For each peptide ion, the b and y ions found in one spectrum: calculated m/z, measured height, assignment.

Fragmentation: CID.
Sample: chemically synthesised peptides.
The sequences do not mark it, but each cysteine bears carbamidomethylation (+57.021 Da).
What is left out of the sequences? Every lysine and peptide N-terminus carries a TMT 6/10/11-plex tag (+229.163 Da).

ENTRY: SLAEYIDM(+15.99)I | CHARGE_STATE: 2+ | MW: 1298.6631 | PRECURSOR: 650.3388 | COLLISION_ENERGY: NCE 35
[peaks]
- (279.137 12%) = y2
- (317.202 1%) = b1
- (394.164 38%) = y3
- (430.286 4%) = b2
- (501.323 15%) = b3
- (507.248 18%) = y4
- (630.366 37%) = b4
- (670.312 18%) = y5
- (793.429 62%) = b5
- (799.354 9%) = y6
- (870.391 3%) = y7
- (906.513 100%) = b6
- (1021.540 37%) = b7
- (1168.576 10%) = b8

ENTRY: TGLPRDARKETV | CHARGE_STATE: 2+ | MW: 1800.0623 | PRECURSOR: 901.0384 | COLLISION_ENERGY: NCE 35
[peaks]
- (331.218 1%) = b1
- (388.239 2%) = b2
- (501.323 9%) = b3
- (524.303 1%) = y7++
- (650.880 4%) = y9++
- (705.434 9%) = y4
- (707.422 2%) = y10++
- (727.454 7%) = b9++
- (735.933 7%) = y11++
- (754.477 10%) = b5
- (791.975 39%) = b10++
- (842.499 29%) = b11++
- (861.536 16%) = y5
- (869.504 100%) = b6
- (932.573 79%) = y6
- (940.541 2%) = b7
- (1047.600 9%) = y7
- (1096.642 5%) = b8
- (1300.753 2%) = y9
- (1470.859 1%) = y11

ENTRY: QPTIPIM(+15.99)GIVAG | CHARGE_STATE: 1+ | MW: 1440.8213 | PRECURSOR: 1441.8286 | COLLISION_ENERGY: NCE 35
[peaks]
- (556.329 16%) = b3
- (563.286 6%) = y6
- (669.413 100%) = b4
- (766.466 4%) = b5
- (773.423 19%) = y8
- (879.550 19%) = b6
- (886.507 2%) = y9
- (1026.586 8%) = b7
- (1083.607 6%) = b8
- (1084.607 29%) = y11
- (1196.691 29%) = b9
- (1295.760 33%) = b10
- (1366.797 45%) = b11